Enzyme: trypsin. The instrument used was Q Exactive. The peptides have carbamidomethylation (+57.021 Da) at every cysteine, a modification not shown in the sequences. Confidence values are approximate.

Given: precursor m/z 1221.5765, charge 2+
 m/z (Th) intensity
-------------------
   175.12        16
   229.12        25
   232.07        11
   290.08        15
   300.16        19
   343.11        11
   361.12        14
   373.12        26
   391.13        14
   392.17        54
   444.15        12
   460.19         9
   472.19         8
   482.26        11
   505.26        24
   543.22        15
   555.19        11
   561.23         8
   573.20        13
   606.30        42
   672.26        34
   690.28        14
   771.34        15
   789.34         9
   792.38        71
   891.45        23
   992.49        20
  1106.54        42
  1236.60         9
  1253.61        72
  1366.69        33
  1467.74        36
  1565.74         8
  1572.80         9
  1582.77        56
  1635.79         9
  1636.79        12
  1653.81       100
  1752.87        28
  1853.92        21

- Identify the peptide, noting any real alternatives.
  VEACETVADTLFNTVWTLGCR, 99%

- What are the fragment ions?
  * 175.12 = y1
* 229.12 = b2
* 232.07 = int(AC)
* 290.08 = int(CE)
* 300.16 = b3
* 343.11 = int(EAC-18)
* 361.12 = int(EAC)
* 373.12 = int(CET-18)
* 391.13 = int(CET)
* 392.17 = y3
* 460.19 = b4
* 505.26 = y4
* 606.30 = y5
* 672.26 = b6-18
* 690.28 = b6
* 771.34 = b7-18
* 789.34 = b7
* 792.38 = y6
* 891.45 = y7
* 992.49 = y8
* 1106.54 = y9
* 1253.61 = y10
* 1366.69 = y11
* 1467.74 = y12
* 1565.74 = y13-17
* 1582.77 = y13
* 1635.79 = y14-18
* 1636.79 = y14-18 M+1
* 1653.81 = y14
* 1752.87 = y15
* 1853.92 = y16

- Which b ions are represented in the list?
  b2, b3, b4, b6 and b7.